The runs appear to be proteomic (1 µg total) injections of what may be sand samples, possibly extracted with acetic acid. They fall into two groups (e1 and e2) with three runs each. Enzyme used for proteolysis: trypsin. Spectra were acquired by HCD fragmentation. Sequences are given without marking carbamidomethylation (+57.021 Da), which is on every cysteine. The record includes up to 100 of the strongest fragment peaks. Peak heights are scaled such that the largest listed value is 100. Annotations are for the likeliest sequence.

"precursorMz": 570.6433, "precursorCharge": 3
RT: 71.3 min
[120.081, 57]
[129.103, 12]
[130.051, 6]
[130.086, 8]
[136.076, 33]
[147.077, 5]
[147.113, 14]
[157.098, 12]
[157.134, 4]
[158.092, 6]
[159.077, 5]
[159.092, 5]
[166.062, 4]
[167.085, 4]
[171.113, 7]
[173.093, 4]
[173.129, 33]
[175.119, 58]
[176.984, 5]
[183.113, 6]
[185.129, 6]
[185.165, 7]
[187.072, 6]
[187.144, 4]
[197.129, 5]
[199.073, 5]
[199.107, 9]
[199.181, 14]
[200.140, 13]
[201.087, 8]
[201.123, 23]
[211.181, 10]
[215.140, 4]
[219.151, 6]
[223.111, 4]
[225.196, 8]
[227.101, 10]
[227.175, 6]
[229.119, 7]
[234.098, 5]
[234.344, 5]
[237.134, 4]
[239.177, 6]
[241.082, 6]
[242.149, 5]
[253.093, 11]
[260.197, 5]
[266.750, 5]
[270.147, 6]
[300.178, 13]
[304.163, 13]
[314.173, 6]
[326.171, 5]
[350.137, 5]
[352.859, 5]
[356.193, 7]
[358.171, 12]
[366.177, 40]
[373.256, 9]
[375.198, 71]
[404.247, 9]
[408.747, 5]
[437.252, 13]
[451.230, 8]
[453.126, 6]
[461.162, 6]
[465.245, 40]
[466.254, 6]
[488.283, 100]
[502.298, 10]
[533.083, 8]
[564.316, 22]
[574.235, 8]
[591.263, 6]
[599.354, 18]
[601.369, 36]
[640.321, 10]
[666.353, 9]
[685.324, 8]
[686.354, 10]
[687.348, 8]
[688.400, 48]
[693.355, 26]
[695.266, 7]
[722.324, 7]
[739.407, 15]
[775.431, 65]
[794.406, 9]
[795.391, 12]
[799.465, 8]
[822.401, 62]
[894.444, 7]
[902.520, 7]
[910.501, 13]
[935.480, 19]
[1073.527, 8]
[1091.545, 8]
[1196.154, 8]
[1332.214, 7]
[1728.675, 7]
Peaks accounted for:
| m/z | ion |
|---|---|
| 157.134 | int. LA-CO |
| 158.092 | y(1)-NH3 |
| 173.093 | int. AE-CO |
| 175.119 | y(1) |
| 185.129 | int. LA |
| 199.181 | int. LL-CO |
| 201.087 | int. AE |
| 201.123 | a(2) |
| 227.175 | int. LL |
| 229.119 | b(2) |
| 237.134 | int. HV |
| 253.093 | int. DH |
| 304.163 | y(2) |
| 314.173 | int. LAE |
| 358.171 | y(3)-NH3 |
| 366.177 | b(3) |
| 375.198 | y(3) |
| 437.252 | a(4) |
| 451.230 | int. DHVV |
| 465.245 | b(4) |
| 488.283 | y(4) |
| 564.316 | b(5) |
| 601.369 | y(5) |
| 688.400 | y(6) |
| 693.355 | b(6) |
| 775.431 | y(7) |
| 794.406 | a(7) |
| 822.401 | b(7) |
| 935.480 | b(8) |
| 1091.545 | b(10)-H2O |
Best match: IDHVVEELSSLLAER
Confidence: 99%
Elemental formula: C74H124N20O26
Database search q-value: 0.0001